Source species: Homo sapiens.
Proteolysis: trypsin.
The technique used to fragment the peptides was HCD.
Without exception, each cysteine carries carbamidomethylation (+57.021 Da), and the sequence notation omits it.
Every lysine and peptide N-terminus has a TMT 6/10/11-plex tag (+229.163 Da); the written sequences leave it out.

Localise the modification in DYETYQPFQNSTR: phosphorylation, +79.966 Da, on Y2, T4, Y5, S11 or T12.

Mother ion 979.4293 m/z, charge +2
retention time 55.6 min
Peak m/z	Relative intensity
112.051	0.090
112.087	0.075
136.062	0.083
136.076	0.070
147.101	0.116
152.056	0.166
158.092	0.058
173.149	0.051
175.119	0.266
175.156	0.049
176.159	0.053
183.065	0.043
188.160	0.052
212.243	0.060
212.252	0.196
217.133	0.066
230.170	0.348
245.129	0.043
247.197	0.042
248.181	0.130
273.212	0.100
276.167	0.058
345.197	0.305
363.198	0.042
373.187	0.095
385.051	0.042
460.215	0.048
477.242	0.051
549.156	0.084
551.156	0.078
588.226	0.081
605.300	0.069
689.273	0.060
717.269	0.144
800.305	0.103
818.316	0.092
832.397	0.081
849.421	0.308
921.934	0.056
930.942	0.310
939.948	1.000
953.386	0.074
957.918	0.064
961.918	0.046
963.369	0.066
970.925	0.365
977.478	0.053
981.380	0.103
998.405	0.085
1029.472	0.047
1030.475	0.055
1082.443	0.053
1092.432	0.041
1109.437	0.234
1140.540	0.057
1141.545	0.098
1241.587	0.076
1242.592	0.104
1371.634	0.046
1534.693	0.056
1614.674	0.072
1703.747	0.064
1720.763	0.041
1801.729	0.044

DY(+79.97)ETYQPFQNSTR, modified at Y2. It is Y2, and not T4, that fits b2 at 588.226, b3 at 717.269 and y10 at 1241.587. With the modification on Y2 there is a fit to b2 at 588.226, b3 at 717.269 and b4 at 818.316; with it on Y5 there is not. It is Y2, and not S11, that fits b3 at 717.269, y7 at 849.421 and b6 at 1109.437.

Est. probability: 99%
Assigned peaks: 175.119 y1, 276.167 y2, 363.198 y3, 477.242 y4, 605.300 y5, 849.421 y7, 977.478 y8, 1140.540 y9, 1241.587 y10, 345.197 b1, 588.226 b2, 717.269 b3, 818.316 b4, 981.380 b5, 1109.437 b6, 158.092 y1-NH3, 460.215 y4-NH3, 832.397 y7-NH3, 800.305 b4-H2O, 963.369 b5-H2O, 689.273 a3, 953.386 a5, 970.925 parent-NH3++, 373.187 internal-QPF, 112.087 imm(R-NH3), 136.076 imm(Y), 230.170 whole tag, 1242.592 y10 isotope